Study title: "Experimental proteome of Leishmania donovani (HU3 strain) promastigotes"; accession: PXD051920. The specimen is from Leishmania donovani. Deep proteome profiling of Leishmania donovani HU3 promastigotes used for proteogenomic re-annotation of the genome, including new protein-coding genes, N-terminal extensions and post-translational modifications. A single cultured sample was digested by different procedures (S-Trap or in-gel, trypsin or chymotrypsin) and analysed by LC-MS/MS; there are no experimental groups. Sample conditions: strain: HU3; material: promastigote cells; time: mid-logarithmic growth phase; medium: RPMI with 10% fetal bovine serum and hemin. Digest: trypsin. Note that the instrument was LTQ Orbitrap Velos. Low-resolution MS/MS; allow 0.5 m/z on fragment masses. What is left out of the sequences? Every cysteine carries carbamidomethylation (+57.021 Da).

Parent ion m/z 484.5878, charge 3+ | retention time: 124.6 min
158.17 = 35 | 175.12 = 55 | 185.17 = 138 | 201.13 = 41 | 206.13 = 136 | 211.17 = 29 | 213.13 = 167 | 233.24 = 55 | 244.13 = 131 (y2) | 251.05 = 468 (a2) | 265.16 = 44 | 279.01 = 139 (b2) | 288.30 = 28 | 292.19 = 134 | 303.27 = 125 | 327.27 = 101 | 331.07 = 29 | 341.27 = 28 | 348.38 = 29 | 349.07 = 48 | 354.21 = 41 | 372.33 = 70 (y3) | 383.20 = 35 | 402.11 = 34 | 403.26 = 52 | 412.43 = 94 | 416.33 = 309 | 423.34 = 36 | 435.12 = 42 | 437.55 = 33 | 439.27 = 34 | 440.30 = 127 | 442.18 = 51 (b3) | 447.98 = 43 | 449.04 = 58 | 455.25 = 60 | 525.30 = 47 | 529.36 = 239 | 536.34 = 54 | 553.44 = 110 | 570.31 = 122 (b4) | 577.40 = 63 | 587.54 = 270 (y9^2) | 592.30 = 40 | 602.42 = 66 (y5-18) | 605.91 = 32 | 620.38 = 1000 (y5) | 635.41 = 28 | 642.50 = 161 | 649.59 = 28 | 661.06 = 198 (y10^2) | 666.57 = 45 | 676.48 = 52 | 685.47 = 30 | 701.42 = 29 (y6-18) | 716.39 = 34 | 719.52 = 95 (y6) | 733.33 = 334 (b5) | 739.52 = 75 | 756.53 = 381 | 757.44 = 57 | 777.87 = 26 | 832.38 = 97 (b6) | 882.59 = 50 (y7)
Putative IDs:
1. MFYQYVFTKPK, probability 99%
Modified residues: none | Elemental formula: C72H102N14O16S | Precursor mass error: +6.7 ppm | Bonds covered: 8 of 10 | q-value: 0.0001 | Measured neutral mass: 1450.742 Da | Residues whose order the peaks leave open: F7-T8, P10-K11